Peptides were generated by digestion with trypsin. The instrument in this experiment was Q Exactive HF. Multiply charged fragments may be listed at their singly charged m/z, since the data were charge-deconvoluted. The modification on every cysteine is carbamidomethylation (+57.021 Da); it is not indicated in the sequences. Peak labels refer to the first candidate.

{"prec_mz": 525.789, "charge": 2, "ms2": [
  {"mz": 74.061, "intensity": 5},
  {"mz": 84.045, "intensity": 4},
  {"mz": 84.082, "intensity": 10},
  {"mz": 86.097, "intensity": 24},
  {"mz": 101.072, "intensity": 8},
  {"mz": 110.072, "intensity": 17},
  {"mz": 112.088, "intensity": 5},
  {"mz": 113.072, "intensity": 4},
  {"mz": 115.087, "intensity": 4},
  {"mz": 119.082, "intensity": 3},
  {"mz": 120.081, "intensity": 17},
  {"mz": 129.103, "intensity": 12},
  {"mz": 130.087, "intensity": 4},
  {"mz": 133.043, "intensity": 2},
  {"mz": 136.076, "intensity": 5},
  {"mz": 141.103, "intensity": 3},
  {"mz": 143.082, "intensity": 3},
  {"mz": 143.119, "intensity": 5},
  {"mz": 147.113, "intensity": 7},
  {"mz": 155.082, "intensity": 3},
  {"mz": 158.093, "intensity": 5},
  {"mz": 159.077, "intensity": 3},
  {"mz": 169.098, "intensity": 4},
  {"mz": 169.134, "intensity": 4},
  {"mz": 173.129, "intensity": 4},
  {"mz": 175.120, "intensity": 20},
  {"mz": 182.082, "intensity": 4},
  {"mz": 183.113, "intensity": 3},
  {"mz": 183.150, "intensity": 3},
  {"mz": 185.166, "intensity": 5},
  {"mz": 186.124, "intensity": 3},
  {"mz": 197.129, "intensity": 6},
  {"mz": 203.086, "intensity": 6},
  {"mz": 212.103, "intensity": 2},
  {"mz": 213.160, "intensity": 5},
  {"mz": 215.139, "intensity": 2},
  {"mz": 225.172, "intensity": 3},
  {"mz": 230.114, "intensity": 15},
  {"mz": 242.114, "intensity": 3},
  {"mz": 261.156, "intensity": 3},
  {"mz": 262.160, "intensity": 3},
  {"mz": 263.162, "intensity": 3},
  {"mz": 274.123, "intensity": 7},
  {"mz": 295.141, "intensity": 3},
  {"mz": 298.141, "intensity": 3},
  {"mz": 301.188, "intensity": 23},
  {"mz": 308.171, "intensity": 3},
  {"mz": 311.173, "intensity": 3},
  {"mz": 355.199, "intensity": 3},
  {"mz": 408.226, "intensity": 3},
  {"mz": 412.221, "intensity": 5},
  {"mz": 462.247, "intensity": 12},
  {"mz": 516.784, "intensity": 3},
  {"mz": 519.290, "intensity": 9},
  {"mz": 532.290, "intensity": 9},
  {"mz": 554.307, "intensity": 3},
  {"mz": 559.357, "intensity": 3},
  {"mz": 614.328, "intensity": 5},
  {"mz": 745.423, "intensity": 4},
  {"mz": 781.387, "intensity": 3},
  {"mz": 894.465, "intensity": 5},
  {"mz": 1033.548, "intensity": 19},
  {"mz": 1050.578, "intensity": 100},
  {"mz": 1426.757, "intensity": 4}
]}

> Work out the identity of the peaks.
- 175.120: y1
- 519.290: y5
- 781.387: y7
- 894.465: y8
- 532.290: b4
- 158.093: y1-NH3
- 516.784: precursor-H2O++
- 1050.578: precursor
- 86.097: imm. L/I
- 112.088: imm. R-NH3
- 120.081: imm. F

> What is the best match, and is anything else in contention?
RIFDSVASR - almost certain, 99%

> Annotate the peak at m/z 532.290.
That peak, m/z 532.290, is b4: the first 4 residues (RIFD), charge 1+.

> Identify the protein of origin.
Lipid kinase BmrU (bmrU, A0ABY3YV39), residues 34 to 42.